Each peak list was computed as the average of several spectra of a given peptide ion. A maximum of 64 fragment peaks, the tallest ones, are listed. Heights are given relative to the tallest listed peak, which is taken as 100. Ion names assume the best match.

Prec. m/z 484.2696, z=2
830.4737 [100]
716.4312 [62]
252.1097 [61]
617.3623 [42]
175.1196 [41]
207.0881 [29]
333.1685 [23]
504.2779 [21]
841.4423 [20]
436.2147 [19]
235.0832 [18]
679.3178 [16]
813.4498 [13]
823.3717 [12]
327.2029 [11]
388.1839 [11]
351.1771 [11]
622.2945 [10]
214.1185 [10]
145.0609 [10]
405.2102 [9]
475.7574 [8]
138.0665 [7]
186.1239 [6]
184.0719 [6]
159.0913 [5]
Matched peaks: y1 = 175.1196; y3 = 405.2102; y4 = 504.2779; y5 = 617.3623; y6 = 716.4312; y7 = 830.4737; b2 = 252.1097; b3 = 351.1771; y3-NH3 = 388.1839; y7-NH3 = 813.4498; b2-NH3 = 235.0832; b3-H2O = 333.1685; parent-NH3++ = 475.7574; NV-CO internal = 186.1239; NV internal = 214.1185; NVI internal = 327.2029
Candidates, best first:
* HNVIVTER - 99%
PTMs: none | Bond coverage: 6 of 7 | From protein: Desmoglein-1 (DSG1, Q02413) | Organism: Homo sapiens | Order taken from the database: T6-E7

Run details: The sample was taken from Homo sapiens. These are HCD spectra.